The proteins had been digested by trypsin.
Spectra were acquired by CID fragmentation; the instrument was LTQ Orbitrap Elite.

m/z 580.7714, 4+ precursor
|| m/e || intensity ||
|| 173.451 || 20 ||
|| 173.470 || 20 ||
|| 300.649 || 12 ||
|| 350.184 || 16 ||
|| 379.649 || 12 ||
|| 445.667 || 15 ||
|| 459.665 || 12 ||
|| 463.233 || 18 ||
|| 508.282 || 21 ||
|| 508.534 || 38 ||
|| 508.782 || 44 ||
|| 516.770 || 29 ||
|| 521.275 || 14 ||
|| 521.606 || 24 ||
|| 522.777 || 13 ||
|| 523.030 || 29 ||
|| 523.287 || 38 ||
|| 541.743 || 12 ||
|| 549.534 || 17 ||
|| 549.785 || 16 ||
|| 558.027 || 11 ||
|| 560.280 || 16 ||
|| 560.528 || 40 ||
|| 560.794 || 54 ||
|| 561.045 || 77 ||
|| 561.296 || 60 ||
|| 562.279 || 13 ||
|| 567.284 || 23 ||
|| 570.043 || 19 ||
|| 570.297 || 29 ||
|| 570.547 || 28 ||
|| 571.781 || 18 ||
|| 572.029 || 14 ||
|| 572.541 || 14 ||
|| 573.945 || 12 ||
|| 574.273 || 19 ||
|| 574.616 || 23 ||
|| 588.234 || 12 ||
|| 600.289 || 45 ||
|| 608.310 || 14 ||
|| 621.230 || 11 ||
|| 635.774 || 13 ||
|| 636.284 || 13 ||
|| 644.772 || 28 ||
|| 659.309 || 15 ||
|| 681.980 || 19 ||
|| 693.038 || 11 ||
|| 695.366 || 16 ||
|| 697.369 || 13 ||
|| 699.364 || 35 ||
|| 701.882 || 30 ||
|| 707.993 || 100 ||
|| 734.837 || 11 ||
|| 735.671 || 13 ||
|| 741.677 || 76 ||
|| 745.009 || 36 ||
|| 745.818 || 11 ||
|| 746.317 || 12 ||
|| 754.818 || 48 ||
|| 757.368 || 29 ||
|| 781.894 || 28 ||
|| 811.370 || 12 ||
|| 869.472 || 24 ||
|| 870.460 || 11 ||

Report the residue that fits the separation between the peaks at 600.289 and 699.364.
Observed 99.075, residue mass 99.068, matched to valine (V).

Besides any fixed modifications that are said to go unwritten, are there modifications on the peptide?
Yes, the peptide has carbamidomethylation on C4 and carbamidomethylation on C7.

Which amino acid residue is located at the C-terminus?
Lysine [K].

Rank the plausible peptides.
PTFC[Carbamidomethyl]DHC[Carbamidomethyl]GSLLYGLVHQGMK
Estimated probability: 0.99
Runners-up: none

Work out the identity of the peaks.
y18+++ (707.993), y19+++ (741.677), b13++ (754.818), y5+ (600.289), y6+ (699.364), y13++ (701.882), y9++ (516.770), b11++ (644.772), y14++ (781.894), y8+ (869.472), y14+++ (521.606), y15+++ (567.284), y4+ (463.233), y6++ (350.184), b11-H2O++ (635.774), b10++ (588.234), b7++ (459.665), b13-H2O++ M+1 (746.317), b6++ (379.649), y5++ (300.649), b14++ (811.370), b5+ (621.230), b13-H2O++ (745.818)

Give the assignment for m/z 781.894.
m/z 781.894 is y14++: the last 14 residues (CGSLLYGLVHQGMK), charge 2+.